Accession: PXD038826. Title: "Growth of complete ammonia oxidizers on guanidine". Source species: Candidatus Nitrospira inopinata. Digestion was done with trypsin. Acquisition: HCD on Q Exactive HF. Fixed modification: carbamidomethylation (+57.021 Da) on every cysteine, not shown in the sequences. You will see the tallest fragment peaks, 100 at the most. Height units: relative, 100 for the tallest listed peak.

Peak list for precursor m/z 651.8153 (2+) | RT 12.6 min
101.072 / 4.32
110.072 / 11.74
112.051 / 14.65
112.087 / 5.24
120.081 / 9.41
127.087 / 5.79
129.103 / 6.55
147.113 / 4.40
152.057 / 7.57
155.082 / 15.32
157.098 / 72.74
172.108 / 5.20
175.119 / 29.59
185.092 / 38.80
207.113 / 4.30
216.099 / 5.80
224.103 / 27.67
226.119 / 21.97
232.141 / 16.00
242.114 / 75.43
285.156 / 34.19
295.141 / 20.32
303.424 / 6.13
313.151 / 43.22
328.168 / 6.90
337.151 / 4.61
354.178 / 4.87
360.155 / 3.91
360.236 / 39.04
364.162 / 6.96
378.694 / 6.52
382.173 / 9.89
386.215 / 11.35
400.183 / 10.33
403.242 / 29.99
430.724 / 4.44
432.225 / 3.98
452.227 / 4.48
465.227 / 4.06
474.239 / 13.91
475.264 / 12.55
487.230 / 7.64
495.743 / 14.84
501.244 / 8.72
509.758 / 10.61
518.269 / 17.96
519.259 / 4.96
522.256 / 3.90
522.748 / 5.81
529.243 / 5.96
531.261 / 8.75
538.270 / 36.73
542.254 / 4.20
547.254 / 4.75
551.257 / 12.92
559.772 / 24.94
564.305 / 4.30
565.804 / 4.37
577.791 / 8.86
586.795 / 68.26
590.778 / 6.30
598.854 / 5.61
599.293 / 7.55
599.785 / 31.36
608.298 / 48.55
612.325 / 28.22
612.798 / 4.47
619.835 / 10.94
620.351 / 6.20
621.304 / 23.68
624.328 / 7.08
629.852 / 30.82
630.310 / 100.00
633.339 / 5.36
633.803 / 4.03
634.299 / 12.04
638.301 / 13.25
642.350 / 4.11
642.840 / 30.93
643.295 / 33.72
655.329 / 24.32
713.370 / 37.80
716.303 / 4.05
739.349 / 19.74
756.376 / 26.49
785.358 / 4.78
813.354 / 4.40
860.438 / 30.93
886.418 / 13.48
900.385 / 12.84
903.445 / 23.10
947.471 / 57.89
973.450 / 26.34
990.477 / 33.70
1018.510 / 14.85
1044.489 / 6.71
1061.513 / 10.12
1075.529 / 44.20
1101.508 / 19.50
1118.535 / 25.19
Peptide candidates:
* SPGASFTHDK(carb)GR (prob. 0.90)
Calculated mass: 1301.6113 Da
Mass error: +3.7 ppm
Matched intensity: 57%
Taxon: Candidatus Nitrospira
Residues whose order the peaks leave open: none
Peak assignments:
imm H: 110.07
imm R-NH3: 112.09
imm F: 120.08
int(PG-CO): 127.09
int(PG): 155.08
a2: 157.10
y1: 175.12
b2: 185.09
int(GAS): 216.10
b3-H2O: 224.10
int(PGA): 226.12
y2: 232.14
b3: 242.11
a4: 285.16
b4-H2O: 295.14
b4: 313.15
y6++: 378.69
b5-H2O: 382.17
y3-NH3: 386.22
b5: 400.18
y3: 403.24
y7++: 452.23
y8-NH3++: 487.23
y8++: 495.74
y4-NH3: 501.24
y4: 518.27
a6: 519.26
y9-H2O++: 522.26
y9-NH3++: 522.75
b6-H2O: 529.24
y9++: 531.26
b6: 547.25
y10-NH3++: 551.26
y10++: 559.77
y11-H2O++: 599.29
y11-NH3++: 599.79
y11++: 608.30
y5-NH3: 638.30
p-NH3++: 643.30
y5: 655.33
y6-NH3: 739.35
y6: 756.38
b8: 785.36
y7-NH3: 886.42
b9: 900.39
y7: 903.45
y8-NH3: 973.45
y8: 990.48
y9-NH3: 1044.49
y9: 1061.51
y10-NH3: 1101.51
y10: 1118.54